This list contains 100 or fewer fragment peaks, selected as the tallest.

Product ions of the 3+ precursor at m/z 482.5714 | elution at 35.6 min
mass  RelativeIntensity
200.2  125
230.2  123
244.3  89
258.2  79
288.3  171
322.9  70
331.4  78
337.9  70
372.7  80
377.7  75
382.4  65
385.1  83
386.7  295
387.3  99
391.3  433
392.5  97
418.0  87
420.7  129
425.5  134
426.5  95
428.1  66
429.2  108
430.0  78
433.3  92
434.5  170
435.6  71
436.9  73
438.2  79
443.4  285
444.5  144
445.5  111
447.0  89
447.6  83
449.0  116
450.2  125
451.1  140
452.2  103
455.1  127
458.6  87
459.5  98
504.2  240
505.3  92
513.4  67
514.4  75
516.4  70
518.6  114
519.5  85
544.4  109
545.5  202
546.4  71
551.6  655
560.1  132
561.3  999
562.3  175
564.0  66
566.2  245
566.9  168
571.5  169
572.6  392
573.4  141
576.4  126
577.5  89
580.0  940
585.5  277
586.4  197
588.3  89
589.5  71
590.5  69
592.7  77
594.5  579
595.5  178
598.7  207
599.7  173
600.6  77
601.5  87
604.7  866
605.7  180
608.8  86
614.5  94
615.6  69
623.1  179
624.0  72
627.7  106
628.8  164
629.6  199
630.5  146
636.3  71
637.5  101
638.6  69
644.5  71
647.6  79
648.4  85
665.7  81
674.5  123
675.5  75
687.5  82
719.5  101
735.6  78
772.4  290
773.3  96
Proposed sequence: DD[+57.0215]AREQLGISER [0.25]; else D[+57.0215]DAREQLGISER [0.20]; else [+57.0215]-DDAREQLGISER [0.20]; else anything else [0.35]
Localization is not certain.
Ion assignments under the best match: {"y3": 391.3, "y4": 504.2, "y5": 561.3, "y6": 674.5, "y6 2+": 337.9, "y10 2+": 580.0, "b2": 288.3, "b5": 644.5, "b6": 772.4, "b7 2+": 443.4, "y9 2+ or y5-NH3": 544.4, "y3 M+1": 392.5, "y4 M+1": 505.3, "y5 M+1": 562.3, "b6 M+1": 773.3}

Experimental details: The sample was prepared from Drosophila melanogaster. The study identifies in vivo interaction partners of the toxic C9orf72 arginine-rich dipeptide repeat proteins (polyGR, polyPR) in adult Drosophila neurons. Tagged dipeptide proteins were expressed in adult neurons and purified by tandem affinity purification for LC-MS/MS, with polyGA as negative control and three independent replicates. The sample: material: brain (adult neurons); genotype: elavGS-driven polyPR (90-100 repeats) with GSTAP tag; treatment: bait: polyPR; extract: tandem affinity purification (GSTAP). The protein sample was treated with trypsin for digestion. MS instrument: LTQ Orbitrap Velos | fragmentation: CID. Expect fragment mass errors of up to 0.5 m/z.